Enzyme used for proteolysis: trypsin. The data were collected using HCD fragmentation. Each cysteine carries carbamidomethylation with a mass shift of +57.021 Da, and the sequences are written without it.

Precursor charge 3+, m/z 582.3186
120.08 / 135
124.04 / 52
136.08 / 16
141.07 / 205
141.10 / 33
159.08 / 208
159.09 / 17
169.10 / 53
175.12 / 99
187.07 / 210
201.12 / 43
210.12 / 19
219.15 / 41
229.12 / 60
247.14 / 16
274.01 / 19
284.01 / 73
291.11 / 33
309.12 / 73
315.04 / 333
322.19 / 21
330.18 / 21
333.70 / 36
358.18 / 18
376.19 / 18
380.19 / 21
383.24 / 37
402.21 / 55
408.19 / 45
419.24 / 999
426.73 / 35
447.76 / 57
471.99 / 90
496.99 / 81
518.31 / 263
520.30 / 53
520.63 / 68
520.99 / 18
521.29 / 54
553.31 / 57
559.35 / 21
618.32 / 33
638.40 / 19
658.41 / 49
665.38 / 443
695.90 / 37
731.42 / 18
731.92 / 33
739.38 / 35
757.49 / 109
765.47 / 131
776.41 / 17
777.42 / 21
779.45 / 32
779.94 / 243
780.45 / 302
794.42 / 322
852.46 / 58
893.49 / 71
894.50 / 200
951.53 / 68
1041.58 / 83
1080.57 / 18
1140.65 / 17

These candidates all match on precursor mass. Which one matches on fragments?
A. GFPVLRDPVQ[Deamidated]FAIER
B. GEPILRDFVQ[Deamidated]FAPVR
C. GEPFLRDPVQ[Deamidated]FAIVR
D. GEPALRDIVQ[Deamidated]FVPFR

Selected: D, GEPALRDIVQ[Deamidated]FVPFR.

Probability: 0.99
Interpreted peaks:
ion	m/z
imm F	120.08
PA-CO internal	141.10
a2	159.08
PA internal	169.10
y1	175.12
b2	187.07
DI-CO internal	201.12
y3 2+	210.12
FV-CO internal	219.15
DI internal	229.12
FV internal	247.14
y2	322.19
VQ[Deamidated]F internal	376.19
y3-NH3	402.21
y3	419.24
b8 2+	426.73
y4	518.31
y13 3+	520.30
y13 3+ iso1	520.63
PALRD internal	553.31
y5	665.38
y11 2+	695.90
y12 2+	731.42
b7	739.38
y13 2+	779.94
y13 2+ iso1	780.45
y6	794.42
b8	852.46
y7	893.49
b9	951.53
b10	1080.57